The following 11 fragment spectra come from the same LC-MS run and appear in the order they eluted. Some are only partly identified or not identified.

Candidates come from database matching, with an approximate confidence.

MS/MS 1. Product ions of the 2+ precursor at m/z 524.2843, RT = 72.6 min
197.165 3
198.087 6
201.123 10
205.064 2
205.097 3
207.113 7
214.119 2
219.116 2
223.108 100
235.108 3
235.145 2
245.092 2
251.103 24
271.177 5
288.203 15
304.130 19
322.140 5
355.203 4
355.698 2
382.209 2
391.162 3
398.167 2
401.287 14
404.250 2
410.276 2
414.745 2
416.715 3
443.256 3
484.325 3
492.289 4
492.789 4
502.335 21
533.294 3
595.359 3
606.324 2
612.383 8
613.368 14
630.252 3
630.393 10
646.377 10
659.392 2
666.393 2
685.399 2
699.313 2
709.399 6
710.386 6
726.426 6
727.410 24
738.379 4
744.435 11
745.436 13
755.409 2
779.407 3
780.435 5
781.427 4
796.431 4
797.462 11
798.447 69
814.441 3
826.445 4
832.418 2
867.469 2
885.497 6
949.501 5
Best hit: no peptide assigned
Observed mass: 1046.554 Da

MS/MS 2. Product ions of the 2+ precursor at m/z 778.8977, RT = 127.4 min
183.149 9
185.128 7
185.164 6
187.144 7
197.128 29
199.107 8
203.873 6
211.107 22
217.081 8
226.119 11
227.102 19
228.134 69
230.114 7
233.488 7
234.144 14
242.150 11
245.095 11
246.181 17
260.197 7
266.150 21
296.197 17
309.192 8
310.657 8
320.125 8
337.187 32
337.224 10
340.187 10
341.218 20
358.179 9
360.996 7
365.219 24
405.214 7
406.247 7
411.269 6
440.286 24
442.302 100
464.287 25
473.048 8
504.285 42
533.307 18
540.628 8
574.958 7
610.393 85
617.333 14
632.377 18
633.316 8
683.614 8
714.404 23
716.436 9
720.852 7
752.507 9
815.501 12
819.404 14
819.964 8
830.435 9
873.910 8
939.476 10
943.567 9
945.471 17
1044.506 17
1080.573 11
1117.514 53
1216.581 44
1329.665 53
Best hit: VQLVGDDLFVTNSK and a sodium ion in place of a proton (+21.982 Da), position not fixed by the fragments
ID confidence: low, 40%
Other candidates: something unlisted (low, 60%)
Observed mass: 1555.781 Da
Labelled peaks: 211.107 b(2)-NH3; 228.134 b(2); 234.144 y(2); 341.218 b(3); 440.286 b(4); 720.852 y(13)-NH3^2+; 945.471 y(8); 1117.514 y(10); 1216.581 y(11); 1329.665 y(12)

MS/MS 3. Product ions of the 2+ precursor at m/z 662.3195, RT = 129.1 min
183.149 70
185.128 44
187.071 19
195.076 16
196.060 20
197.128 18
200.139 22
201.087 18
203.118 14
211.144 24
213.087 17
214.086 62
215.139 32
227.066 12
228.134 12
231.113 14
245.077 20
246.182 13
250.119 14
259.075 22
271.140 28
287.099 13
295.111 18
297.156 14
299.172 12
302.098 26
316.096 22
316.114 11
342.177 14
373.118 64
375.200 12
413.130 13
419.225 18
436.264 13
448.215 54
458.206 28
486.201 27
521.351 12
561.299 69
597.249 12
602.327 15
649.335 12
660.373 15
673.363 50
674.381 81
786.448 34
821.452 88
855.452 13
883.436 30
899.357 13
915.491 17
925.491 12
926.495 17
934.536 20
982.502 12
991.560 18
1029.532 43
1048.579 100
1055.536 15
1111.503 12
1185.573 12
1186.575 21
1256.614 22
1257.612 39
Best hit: FM(+15.99)NEIANIAER
ID confidence: high, 90%
Modifications: oxidation on M2; Source protein: UDP-glucose 6-dehydrogenase (CT1177, Q8KD77); Observed mass: 1322.624 Da
Labelled peaks: 231.113 b(2)-CH4SO; 295.111 b(2); 375.200 y(3); 602.327 y(5); 673.363 y(6); 786.448 y(7); 915.491 y(8); 1029.532 y(9)

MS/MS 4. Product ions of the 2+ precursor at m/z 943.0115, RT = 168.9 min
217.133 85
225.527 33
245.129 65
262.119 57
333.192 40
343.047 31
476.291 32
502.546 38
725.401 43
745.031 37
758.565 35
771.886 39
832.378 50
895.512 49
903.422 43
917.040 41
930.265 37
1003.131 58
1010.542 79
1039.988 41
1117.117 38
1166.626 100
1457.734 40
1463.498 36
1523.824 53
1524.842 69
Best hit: FGGVPFLGVDGISIVGHGR selected as M+1
ID confidence: high, 90%
Modifications: none; Source protein: Phosphate acyltransferase (plsX, Q8KAP3); Observed mass: 1884.008 Da (M+1 peak)
Labelled peaks: 262.119 b(3); 725.401 y(7); 895.512 y(9); 1010.542 y(10); 1166.626 y(12); 1523.824 y(15)

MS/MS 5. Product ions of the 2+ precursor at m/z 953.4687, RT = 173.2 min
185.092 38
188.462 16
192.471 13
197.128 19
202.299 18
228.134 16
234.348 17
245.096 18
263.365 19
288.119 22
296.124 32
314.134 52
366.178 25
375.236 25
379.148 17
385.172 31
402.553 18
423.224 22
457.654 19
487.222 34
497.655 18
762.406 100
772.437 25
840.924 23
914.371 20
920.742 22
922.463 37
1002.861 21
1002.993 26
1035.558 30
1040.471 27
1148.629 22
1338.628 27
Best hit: PSEAPM(+15.99)ELLYNQGALEK
ID confidence: high, 90%
Modifications: oxidation on M6; Source protein: Chaperone protein HtpG (htpG, Q8KE61); Observed mass: 1904.923 Da
Labelled peaks: 185.092 b(2); 288.119 int(SEA); 296.124 b(3)-H2O; 314.134 b(3); 385.172 b(4); 487.222 int(PM(+15.99)EL); 922.463 y(8); 1148.629 y(10)

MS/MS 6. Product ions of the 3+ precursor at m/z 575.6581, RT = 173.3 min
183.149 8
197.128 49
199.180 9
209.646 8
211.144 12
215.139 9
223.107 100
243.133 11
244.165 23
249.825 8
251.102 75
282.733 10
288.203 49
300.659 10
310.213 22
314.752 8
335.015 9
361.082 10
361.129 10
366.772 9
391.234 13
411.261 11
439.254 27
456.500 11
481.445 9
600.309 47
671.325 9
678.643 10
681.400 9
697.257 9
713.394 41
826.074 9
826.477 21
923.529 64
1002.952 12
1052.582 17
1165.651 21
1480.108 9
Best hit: SYLPVIEPLLGTGD(-18.01)LR
ID confidence: low, 45%
Other candidates: SYLPVIEPLLGT(-18.01)GDLR (low, 45%)
The site of the modification is ambiguous.
Source protein: Phosphoribosylformylglycinamidine cyclo-ligase (purM, Q8KG74); Observed mass: 1723.952 Da
Labelled peaks (best match): 183.149 int(LP-CO); 197.128 int(PV); 211.144 int(LP); 215.139 int(IE-CO); 223.107 a(2); 243.133 int(IE); 251.102 b(2); 288.203 y(2); 300.659 y(6)^2+; 310.213 int(LPV); 439.254 int(PVIE); 600.309 y(6); 713.394 y(7); 826.477 y(8); 923.529 y(9); 1052.582 y(10); 1165.651 y(11)

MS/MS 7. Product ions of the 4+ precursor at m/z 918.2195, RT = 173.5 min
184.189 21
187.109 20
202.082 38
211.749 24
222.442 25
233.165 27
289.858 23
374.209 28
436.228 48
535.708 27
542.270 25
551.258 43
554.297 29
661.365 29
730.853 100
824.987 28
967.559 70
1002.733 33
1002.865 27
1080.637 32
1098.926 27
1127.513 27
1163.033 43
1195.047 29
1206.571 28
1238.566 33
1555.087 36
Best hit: SNVSLKPVAAIISPNDIFFSM(+15.99)VSRDTVPDDNFR selected as M+2
ID confidence: very low, 30%
Other candidates: SNVSLKPVAAIISPN(+0.98)DIFFSM(+15.99)VSRDTVPDDNFR selected as M+1 (very low, 25%); something unlisted (low, 45%)
The extra dalton could be deamidation or an isotope peak.
Observed mass: 3668.849 Da (M+2 peak)
Labelled peaks (best match): 202.082 b(2); 436.228 y(3); 551.258 y(4); 967.559 b(10); 1080.637 b(11)

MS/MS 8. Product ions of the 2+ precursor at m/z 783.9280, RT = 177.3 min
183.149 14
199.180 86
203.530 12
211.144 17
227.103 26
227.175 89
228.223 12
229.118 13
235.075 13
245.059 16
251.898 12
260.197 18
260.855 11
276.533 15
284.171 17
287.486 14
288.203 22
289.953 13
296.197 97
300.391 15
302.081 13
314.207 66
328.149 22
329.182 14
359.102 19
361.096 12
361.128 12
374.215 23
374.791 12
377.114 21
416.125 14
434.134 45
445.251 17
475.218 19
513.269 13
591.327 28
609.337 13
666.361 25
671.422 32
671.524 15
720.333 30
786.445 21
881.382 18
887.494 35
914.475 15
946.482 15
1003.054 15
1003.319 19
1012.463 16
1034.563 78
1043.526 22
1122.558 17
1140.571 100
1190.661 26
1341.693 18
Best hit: LLSLPETFGW(+15.99)FIK
ID confidence: moderate, 75%
Other candidates: something unlisted (very low, 25%)
Observed mass: 1565.841 Da
Labelled peaks: 199.180 a(2); 227.175 b(2); 260.197 y(2); 296.197 b(3)-H2O; 314.207 b(3); 328.149 int(PET); 475.218 int(PETF); 591.327 y(4)-H2O; 609.337 y(4); 666.361 y(5); 914.475 y(7); 1043.526 y(8); 1122.558 y(9)-H2O; 1140.571 y(9)

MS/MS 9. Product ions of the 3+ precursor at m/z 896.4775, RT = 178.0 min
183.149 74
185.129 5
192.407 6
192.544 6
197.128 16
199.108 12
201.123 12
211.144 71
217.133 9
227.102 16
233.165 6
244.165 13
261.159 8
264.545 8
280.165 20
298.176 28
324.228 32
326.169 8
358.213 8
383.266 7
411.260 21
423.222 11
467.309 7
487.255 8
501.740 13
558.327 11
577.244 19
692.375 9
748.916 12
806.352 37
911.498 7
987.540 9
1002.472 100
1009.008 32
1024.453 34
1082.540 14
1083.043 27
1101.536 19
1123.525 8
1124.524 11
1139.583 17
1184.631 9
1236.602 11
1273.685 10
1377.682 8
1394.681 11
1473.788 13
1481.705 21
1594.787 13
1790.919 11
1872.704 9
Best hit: not identified
Observed mass: 2686.411 Da

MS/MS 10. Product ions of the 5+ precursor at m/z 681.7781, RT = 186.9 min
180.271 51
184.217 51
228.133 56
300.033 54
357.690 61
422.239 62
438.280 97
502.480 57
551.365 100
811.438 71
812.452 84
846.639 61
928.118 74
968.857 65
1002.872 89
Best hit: RAPLIFQDLDRLNAIVNHPTM(+15.99)PVQIIFAGK selected as M+1
ID confidence: low, 45%
Other candidates: RAPLIFQDLDRLNAIVN(+0.98)HPTM(+15.99)PVQIIFAGK (very low, 10%); something unlisted (low, 45%)
The extra dalton could be deamidation or an isotope peak.
Observed mass: 3403.854 Da (M+1 peak)
Labelled peaks (best match): 228.133 int(LN); 422.239 y(4); 438.280 b(4); 551.365 b(5); 811.438 b(21)^3+; 812.452 b(14)^2+

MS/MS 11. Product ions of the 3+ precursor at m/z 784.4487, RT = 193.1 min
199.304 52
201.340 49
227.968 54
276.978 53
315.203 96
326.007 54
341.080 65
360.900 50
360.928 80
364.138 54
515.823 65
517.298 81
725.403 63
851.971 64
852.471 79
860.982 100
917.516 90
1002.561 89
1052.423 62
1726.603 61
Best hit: VRLFRPFDVATFIASLPSSVK selected as M+1
ID confidence: low, 60%
Other candidates: something unlisted (low, 40%)
Observed mass: 2350.324 Da (M+1 peak)
Labelled peaks: 315.203 y(3)-H2O; 517.298 y(5); 725.403 b(12)^2+; 851.971 b(15)-H2O^2+; 852.471 b(15)-NH3^2+; 860.982 b(15)^2+; 917.516 b(16)^2+

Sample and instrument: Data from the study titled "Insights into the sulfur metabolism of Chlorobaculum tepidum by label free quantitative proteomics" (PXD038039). The biological material was derived from Chlorobaculum tepidum TLS. The proteins had been digested by trypsin. Ions fragmented via HCD.